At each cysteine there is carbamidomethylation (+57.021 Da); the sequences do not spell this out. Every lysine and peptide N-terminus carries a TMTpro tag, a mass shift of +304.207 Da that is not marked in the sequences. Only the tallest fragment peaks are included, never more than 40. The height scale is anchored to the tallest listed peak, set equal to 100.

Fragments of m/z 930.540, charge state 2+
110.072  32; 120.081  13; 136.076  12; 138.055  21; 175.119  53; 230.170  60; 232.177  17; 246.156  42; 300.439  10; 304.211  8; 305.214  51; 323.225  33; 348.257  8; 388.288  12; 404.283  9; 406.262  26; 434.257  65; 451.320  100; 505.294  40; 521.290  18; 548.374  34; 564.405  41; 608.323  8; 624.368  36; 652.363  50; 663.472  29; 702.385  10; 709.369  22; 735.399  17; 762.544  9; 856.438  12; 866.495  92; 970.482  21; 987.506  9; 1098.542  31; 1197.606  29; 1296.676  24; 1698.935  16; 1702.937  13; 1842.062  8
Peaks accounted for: 451.320 y1; 564.405 y2; 663.472 y3; 762.544 y4; 406.262 b1; 521.290 b2; 608.323 b3; 709.369 b4; 856.438 b5; 970.482 b6; 1098.542 b7; 1197.606 b8; 1296.676 b9; 120.081 F immonium; 305.214 whole tag
Best match: TN(deam)STFNQVVLK 0.99
Modified residues: deamidation on N2
Molecular formula: C71[13C]14H140N16[15N]4O25
Calculated monoisotopic mass: 1859.0650 Da
Intensity explained: 38%
Bonds covered: 10 of 10
Stretches of unproven order: none

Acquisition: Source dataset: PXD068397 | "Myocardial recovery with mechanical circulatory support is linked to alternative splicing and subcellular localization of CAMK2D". Sample from Homo sapiens. Peptides were produced with trypsin as the protease. Data acquired on Q Exactive HF-X. Multiply charged fragments may be listed at their singly charged m/z, since the data were charge-deconvoluted.